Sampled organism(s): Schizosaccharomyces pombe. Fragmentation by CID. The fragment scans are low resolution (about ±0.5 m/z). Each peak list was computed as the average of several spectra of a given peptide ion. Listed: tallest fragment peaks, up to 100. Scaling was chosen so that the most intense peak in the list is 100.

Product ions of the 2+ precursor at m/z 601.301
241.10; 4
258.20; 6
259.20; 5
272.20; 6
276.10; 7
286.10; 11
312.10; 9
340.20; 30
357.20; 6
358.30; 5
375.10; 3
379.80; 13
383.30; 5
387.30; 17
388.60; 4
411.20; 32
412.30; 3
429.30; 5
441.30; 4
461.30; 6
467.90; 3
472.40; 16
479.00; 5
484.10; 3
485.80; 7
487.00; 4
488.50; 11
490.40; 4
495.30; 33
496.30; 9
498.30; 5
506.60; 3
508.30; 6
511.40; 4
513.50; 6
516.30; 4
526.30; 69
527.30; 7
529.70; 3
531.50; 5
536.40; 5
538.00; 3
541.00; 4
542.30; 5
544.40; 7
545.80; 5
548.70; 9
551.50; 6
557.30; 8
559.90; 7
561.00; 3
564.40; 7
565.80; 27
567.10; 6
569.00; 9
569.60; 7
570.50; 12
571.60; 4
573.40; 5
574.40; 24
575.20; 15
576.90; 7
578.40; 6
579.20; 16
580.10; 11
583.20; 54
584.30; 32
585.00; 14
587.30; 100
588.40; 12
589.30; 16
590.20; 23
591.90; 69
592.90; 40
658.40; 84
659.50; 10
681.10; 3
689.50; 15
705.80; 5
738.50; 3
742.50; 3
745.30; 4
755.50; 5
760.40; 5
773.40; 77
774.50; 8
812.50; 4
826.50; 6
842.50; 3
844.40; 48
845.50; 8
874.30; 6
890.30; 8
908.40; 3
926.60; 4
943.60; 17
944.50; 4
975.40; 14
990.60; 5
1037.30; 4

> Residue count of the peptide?
11 residues long.

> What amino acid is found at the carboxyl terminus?
K = lysine.

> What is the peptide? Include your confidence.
{"EEVADAPTLEK": 0.99}

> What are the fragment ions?
241.10 = b(2)-H2O; 276.10 = y(2); 340.20 = b(3)-H2O; 387.30 = y(7)++; 411.20 = b(4)-H2O; 412.30 = b(4)-H2O M+1; 429.30 = b(4); 472.40 = y(9)++; 490.40 = y(4); 526.30 = b(5)-H2O; 527.30 = b(5)-H2O M+1; 587.30 = y(5); 588.40 = y(5) M+1; 591.90 = parent-H2O++; 658.40 = y(6); 659.50 = y(6) M+1; 773.40 = y(7); 774.50 = y(7) M+1; 826.50 = y(8)-H2O; 844.40 = y(8); 845.50 = y(8) M+1; 908.40 = b(9)-H2O; 943.60 = y(9); 944.50 = y(9) M+1

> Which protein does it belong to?
Uncharacterized protein C4F10.09c (SPAC4F10.09c, O36021), residues 326 to 336.

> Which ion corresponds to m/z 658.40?
The ion y(6) accounts for m/z 658.40: the last 6 residues (APTLEK), charge 1+.

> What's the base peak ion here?
Ion y(5) is the peak at m/z 587.30: the last 5 residues (PTLEK), charge 1+.

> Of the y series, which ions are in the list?
y2, y4, y5, y6, y7, y8 and y9.